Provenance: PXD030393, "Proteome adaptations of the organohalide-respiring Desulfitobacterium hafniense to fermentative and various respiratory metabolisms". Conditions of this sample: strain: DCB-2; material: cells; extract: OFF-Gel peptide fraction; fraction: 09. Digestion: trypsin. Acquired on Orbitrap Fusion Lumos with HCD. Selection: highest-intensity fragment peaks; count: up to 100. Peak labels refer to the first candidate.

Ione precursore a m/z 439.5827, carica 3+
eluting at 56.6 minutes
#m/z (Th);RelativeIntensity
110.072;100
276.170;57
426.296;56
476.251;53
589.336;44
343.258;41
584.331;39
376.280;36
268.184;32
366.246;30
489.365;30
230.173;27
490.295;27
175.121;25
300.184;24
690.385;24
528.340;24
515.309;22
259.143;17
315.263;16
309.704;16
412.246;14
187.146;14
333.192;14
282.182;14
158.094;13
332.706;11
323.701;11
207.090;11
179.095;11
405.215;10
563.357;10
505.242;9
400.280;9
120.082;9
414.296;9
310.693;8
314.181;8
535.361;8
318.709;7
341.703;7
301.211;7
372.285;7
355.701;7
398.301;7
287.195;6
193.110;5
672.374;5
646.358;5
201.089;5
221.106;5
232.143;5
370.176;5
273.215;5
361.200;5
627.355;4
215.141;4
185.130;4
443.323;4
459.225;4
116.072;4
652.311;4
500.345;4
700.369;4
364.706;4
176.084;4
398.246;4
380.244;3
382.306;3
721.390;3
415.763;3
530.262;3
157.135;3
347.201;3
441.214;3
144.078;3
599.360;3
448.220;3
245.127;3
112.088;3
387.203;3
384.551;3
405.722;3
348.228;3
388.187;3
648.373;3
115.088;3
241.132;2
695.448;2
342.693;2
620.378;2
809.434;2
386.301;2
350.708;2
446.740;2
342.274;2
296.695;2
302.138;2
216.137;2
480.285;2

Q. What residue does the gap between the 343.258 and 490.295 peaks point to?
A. The gap amounts to 147.037; the matching residue is methionine (M) with oxidation at residue mass 147.035.

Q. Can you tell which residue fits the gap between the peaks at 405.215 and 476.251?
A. Measured gap 71.036 versus residue mass 71.037: a match to alanine (A).

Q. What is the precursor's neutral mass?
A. 1315.726 Da [(m/z − 1.00728) × 3].

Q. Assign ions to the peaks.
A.
| m/z | ion |
|---|---|
| 175.121 | y1 |
| 276.170 | y2 |
| 405.215 | y3 |
| 476.251 | y4 |
| 589.336 | y5 |
| 690.385 | y6 |
| 343.258 | b1 |
| 490.295 | b2 |
| 627.355 | b3 |
| 314.181 | b3++ |
| 364.706 | b4++ |
| 158.094 | y1-NH3 |
| 259.143 | y2-NH3 |
| 387.203 | y3-H2O |
| 388.187 | y3-NH3 |
| 459.225 | y4-NH3 |
| 672.374 | y6-H2O |
| 809.434 | y7-H2O |
| 426.296 | b2-CH4SO |
| 563.357 | b3-CH4SO |
| 355.701 | b4-H2O++ |
| 412.246 | b5-H2O++ |
| 315.263 | a1 |
| 599.360 | a3 |
| 157.135 | internal LA-CO |
| 185.130 | internal LA |
| 187.146 | internal TL-CO |
| 201.089 | internal AE |
| 215.141 | internal TL |
| 302.138 | internal AET |
| 110.072 | immonium H |
| 112.088 | immonium R-NH3 |
| 230.173 | whole tag |

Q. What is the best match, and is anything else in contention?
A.
1) [+229.1629]-LM[+15.9949]HTLAETR (confidence 0.99)

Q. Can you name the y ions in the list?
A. y1, y2, y3, y4, y5 and y6.

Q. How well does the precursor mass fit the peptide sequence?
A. The calculated m/z comes out at 439.5780, for an error of +10.7 ppm.